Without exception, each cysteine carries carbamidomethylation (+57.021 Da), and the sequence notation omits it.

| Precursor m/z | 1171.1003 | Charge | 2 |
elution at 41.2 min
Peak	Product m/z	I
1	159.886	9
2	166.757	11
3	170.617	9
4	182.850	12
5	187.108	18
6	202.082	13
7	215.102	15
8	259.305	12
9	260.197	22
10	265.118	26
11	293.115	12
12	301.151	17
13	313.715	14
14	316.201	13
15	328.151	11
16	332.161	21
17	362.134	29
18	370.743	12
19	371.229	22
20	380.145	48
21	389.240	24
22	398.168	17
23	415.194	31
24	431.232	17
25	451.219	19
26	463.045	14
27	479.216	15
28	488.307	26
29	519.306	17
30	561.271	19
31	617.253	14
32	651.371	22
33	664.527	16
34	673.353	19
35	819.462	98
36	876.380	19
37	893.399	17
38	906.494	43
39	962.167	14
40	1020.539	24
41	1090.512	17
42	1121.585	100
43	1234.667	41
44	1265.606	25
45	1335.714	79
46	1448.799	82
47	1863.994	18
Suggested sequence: YTDVNSNVLTITNSPAYVELK
Match confidence: 99%
PTMs: none | Molecular formula: C104H165N25O36 | Matched intensity: 77% | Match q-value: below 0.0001 | Organism: Flavobacterium johnsoniae | Measured neutral mass: 2340.186 Da
Ion assignments: y10 (1121.585) | y7 (819.462) | y13 (1448.799) | y12 (1335.714) | b3 (380.145) | y8 (906.494) | y11 (1234.667) | internal VNSN (415.194) | b3-H2O (362.134) | b2 (265.118) | y4 (488.307) | y3 (389.240) | y9 (1020.539) | y2 (260.197) | y5 (651.371) | y3-H2O (371.229) | internal PAY (332.161) | a4 (451.219) | b8-NH3 (876.380) | internal PAYVEL (673.353) | internal DV-CO (187.108) | internal PAYV (431.232) | b8 (893.399) | internal VNS (301.151) | b10-NH3 (1090.512) | internal DV (215.102) | b4 (479.216) | internal NS (202.082)

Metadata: Origin (species): Flavobacterium johnsoniae UW101. Sample details: strain: UW101; extract: SDS-PAGE gel bands, trypsin digest. The protease here was trypsin. Acquisition was done on Orbitrap Fusion Lumos.